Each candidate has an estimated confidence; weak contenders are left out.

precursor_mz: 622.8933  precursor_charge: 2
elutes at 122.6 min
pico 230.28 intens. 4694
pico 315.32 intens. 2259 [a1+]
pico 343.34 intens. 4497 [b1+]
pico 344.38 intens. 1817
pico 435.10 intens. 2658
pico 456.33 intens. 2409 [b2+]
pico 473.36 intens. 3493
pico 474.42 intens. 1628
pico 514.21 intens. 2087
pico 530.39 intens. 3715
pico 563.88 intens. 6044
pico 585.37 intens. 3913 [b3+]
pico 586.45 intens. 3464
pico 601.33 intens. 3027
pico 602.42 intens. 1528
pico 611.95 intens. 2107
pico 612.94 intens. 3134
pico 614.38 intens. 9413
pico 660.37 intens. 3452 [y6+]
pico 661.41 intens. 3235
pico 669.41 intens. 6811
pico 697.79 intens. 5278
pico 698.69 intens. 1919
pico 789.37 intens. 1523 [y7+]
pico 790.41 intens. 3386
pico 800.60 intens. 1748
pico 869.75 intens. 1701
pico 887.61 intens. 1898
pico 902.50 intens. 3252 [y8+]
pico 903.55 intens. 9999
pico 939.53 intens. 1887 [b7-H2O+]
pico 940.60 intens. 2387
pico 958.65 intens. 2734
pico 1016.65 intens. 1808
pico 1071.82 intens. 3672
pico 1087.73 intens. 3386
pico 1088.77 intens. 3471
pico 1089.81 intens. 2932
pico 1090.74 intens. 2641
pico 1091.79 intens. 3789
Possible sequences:
#1 (tmt)-ILETLSAIR: 0.90
PTMs: a TMT 6/10/11-plex tag on the N-terminus; Calculated monoisotopic mass: 1243.7703 Da; Precursor mass error: +1.4 ppm; Cleavages seen: 3 of 8; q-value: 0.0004; Source protein: Krr family protein (PAPYR_2613, A0ABQ8UUD5); Species: Paratrimastix pyriformis

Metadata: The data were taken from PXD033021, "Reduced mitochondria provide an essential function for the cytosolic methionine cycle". Species of origin: Paratrimastix pyriformis. Recorded for this sample: material: cells; tmt channels: differential centrifugation subcellular fractions (LOPIT). Peptides were generated by digestion with trypsin. The fragmentation method was CID, and the measurements were made on Orbitrap Fusion. Fragment m/z values are accurate only to about 0.5.